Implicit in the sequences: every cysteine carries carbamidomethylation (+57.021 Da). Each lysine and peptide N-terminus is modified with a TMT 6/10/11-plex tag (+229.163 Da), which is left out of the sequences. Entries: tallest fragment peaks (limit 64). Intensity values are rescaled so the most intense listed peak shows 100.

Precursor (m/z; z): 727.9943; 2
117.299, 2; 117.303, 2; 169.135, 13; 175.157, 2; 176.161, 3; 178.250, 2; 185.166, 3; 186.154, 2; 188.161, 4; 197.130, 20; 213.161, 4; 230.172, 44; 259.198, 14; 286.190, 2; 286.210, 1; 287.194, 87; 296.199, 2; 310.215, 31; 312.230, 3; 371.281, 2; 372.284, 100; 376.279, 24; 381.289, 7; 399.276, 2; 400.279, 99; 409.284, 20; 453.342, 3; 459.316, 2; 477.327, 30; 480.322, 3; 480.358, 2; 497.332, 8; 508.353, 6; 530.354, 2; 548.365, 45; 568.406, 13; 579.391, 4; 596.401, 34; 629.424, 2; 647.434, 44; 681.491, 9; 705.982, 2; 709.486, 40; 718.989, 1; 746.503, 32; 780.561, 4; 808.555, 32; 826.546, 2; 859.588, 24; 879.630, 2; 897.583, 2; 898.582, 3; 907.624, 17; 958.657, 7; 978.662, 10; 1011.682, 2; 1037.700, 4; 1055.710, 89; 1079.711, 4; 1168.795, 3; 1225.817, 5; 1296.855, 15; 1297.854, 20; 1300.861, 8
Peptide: GIPVLVVATK
Estimated probability: 99%
Modifications: only the fixed ones | Molecular formula: C63[13C]8H125N13[15N]2O16 | Theoretical neutral mass: 1453.9638 Da | Share of listed intensity explained: 90% | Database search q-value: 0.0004 | Organism: Desulfitobacterium hafniense | Measured neutral mass: 1453.974 Da | Residues whose order the peaks leave open: none
Peaks accounted for: {"169.135": "int PV-CO", "185.166": "int VL-CO", "197.130": "int PV", "213.161": "int VL", "230.172": "cleaved tag", "259.198": "a1", "287.194": "b1", "310.215": "int IPV", "312.230": "int VLV", "372.284": "a2", "376.279": "y1", "400.279": "b2", "409.284": "int PVLV", "459.316": "y2-H2O", "477.327": "y2", "497.332": "b3", "508.353": "int PVLVV", "530.354": "y3-H2O", "548.365": "y3", "568.406": "a4", "579.391": "int PVLVVA", "596.401": "b4", "629.424": "y4-H2O", "647.434": "y4", "681.491": "a5", "709.486": "b5", "718.989": "p-H2O²⁺", "746.503": "y5", "780.561": "a6", "808.555": "b6", "859.588": "y6", "879.630": "a7", "907.624": "b7", "958.657": "y7", "978.662": "b8", "1037.700": "y8-H2O", "1055.710": "y8", "1079.711": "b9", "1168.795": "y9"}

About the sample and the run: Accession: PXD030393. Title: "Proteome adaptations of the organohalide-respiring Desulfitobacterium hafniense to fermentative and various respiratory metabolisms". The sample originates from Desulfitobacterium hafniense DCB-2. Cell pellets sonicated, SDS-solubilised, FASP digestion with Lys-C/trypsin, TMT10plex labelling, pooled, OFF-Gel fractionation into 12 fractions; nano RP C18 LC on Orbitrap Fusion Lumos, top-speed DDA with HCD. Experimental condition: strain: DCB-2; material: cells; extract: OFF-Gel peptide fraction; fraction: 12. Enzyme used for proteolysis: trypsin. Setup: Orbitrap Fusion Lumos, HCD.